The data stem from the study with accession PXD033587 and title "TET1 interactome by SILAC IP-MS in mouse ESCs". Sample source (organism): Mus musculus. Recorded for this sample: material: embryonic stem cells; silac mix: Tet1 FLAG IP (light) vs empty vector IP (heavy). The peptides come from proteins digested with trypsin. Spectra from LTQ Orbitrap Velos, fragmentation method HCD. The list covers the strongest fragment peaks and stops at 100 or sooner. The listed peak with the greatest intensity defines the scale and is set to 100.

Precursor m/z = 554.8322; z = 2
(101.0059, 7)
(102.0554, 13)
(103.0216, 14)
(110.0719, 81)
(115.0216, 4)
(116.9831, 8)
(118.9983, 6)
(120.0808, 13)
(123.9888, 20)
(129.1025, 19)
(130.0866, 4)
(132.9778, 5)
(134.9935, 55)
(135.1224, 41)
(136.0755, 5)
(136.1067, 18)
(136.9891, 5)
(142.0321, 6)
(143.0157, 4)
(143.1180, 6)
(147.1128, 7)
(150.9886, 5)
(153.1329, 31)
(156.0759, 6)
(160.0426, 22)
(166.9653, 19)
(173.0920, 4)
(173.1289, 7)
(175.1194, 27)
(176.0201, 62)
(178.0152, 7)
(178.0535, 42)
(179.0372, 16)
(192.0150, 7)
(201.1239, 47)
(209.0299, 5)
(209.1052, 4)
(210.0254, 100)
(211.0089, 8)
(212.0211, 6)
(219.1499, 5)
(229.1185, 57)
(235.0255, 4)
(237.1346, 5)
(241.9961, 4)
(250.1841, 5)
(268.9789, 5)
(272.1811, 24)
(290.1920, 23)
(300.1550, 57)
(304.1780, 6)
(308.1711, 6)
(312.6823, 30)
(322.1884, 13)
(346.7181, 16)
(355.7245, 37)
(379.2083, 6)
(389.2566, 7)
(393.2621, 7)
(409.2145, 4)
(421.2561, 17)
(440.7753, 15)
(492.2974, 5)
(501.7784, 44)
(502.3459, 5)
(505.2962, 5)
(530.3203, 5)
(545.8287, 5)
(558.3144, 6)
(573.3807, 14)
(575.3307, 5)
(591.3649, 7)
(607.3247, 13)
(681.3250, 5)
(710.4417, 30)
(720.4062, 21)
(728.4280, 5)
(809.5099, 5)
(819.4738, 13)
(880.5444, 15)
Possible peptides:
#1 VEAVHALVHK(+6): 99%
PTMs: a heavy SILAC label on K10 | Theoretical neutral mass: 1107.6496 Da | Share of listed intensity explained: 47% | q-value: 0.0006 | Source protein: Rho GTPase-activating protein 42 (Arhgap42, B2RQE8) | Taxon: Mus musculus | Neutral mass: 1107.650 Da | Order not shown by the fragments: none
Peak identities: 102.0554 imm. E; 110.0719 imm. H; 135.1224 y1-H2O; 136.1067 y1-NH3; 153.1329 y1; 201.1239 a2; 229.1185 b2; 272.1811 y2-H2O; 290.1920 y2; 300.1550 b3; 308.1711 AVH internal; 322.1884 HAL internal; 355.7245 y6++; 379.2083 AVHA internal; 389.2566 y3; 421.2561 VHAL internal; 440.7753 y8++; 502.3459 y4; 505.2962 y9++; 545.8287 precursor-H2O++; 573.3807 y5; 607.3247 b6; 710.4417 y6; 720.4062 b7; 809.5099 y7; 819.4738 b8; 880.5444 y8